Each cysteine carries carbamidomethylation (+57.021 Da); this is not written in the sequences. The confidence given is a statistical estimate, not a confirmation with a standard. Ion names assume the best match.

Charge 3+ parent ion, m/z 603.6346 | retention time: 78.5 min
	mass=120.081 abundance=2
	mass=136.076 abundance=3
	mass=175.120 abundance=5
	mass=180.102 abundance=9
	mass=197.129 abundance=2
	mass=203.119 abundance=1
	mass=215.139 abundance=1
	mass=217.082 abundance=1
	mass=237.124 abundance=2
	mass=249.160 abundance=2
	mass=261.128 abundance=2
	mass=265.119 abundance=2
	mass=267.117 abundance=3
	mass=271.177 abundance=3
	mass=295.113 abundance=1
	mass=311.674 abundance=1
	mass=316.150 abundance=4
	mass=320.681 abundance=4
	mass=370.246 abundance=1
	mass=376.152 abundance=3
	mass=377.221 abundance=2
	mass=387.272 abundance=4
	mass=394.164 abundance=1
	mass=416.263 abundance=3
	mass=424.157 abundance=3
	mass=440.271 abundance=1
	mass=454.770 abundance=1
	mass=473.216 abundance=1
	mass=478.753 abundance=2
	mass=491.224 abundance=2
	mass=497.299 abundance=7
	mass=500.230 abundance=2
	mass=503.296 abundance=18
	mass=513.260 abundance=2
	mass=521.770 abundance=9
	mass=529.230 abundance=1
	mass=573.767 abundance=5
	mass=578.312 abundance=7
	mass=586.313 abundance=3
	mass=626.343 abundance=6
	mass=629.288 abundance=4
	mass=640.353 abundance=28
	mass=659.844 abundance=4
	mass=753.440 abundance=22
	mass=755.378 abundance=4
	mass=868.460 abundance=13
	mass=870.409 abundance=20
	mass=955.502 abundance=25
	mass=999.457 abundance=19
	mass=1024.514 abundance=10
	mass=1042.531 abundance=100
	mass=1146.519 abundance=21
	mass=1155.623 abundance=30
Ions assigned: immonium Y 136.076, y1 175.120, b2-CH4SO 197.129, int(TY-CO) 237.124, b2 261.128, int(TY) 265.119, y5-H2O++ 311.674, int(SDI) 316.150, y5++ 320.681, int(ETY-H2O) 376.152, y6++ 377.221, int(ETY) 394.164, y3 416.263, b4 491.224, y4 503.296, y9-NH3++ 513.260, y9++ 521.770, y10++ 578.312, y5 640.353, y11++ 659.844, y6 753.440, y7 868.460, y8 955.502, y9-H2O 1024.514, y9 1042.531, y10 1155.623
Putative peptide: LM[Oxidation]ETYISSDIHSIQR, 99%
Theoretical neutral mass: 1807.8774 Da
Intensity explained: 70%
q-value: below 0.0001
Protein: Alpha-1,4 glucan phosphorylase (BN1205_094750, A0A125YFU7)
Measured neutral mass: 1807.882 Da
Order taken from the database: L1-M2, E3-T4, I13-Q14

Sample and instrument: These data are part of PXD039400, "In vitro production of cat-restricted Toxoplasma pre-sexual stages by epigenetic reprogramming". Organisms in this study: Homo sapiens and Toxoplasma gondii RH. The protease used was trypsin. Analysis was carried out on Q Exactive HF.